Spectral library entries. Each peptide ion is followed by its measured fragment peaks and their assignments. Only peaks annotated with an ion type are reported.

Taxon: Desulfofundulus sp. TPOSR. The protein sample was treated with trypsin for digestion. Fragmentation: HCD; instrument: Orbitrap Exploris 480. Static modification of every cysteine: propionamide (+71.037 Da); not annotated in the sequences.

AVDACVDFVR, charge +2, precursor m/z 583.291
120.081 50 imm F
143.118 85 a2
171.114 37 b2
175.120 28 y1
286.142 27 b3
405.205 10 y6^2
421.257 11 y3
536.283 25 y4
635.347 28 y5
809.403 54 y6
863.418 42 y7-NH3
880.433 55 y7
995.466 100 y8
Certainty: high

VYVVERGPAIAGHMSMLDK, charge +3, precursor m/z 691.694
104.054 7 imm M
110.072 18 imm H
129.102 20 y1-H2O
130.087 8 y1-NH3
136.076 49 imm Y
147.113 18 y1
157.135 8 AI-CO internal
185.130 8 AI internal
235.145 71 a2
262.142 10 y2
263.140 48 b2
362.214 6 b3
375.229 6 y3
431.205 9 y7^2
459.715 9 y8^2
495.235 11 y9^2
593.307 16 y5
604.320 11 y17^3
675.369 8 b13^2
685.692 6 p-H2O^3
724.345 15 y6
742.395 6 y14^2
775.409 7 b15-H2O^2
784.410 9 b15^2
806.908 11 y15^2
856.440 45 y16^2
861.409 8 y7
896.986 6 y17-H2O^2
897.471 7 b17-H2O^2
905.973 100 y17^2
918.416 17 y8
963.995 13 b18^2
971.538 17 b9
987.507 43 y18^2
989.457 18 y9
1084.628 8 b10
1155.668 6 b11
1212.690 14 b12
Certainty: high